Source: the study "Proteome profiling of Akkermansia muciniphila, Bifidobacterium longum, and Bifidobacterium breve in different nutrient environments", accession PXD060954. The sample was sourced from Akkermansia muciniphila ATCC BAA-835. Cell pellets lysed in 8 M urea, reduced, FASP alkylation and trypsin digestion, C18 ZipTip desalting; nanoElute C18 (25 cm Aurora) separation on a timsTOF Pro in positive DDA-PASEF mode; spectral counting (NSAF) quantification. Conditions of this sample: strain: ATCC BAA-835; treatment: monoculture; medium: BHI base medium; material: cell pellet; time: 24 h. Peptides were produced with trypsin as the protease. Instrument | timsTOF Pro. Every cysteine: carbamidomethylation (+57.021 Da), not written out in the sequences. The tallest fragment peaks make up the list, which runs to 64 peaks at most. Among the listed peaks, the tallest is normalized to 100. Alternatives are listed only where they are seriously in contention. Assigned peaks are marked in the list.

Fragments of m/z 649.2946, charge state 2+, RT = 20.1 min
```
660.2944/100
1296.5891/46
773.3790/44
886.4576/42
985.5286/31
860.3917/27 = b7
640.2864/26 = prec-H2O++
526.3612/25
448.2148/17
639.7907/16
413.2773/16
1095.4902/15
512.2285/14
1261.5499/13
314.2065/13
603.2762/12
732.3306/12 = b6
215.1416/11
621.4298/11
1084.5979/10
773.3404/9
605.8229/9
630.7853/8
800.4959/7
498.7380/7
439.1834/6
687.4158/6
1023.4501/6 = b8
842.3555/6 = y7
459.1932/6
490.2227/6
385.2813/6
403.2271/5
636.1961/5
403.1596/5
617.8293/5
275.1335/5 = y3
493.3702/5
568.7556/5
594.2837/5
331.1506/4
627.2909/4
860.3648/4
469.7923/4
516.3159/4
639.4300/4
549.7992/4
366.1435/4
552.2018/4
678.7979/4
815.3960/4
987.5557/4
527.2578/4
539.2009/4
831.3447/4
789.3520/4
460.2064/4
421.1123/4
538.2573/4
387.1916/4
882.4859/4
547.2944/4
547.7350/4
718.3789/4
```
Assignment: APTWFEQYAAN (0.50)
Neutral mass: 1296.575 Da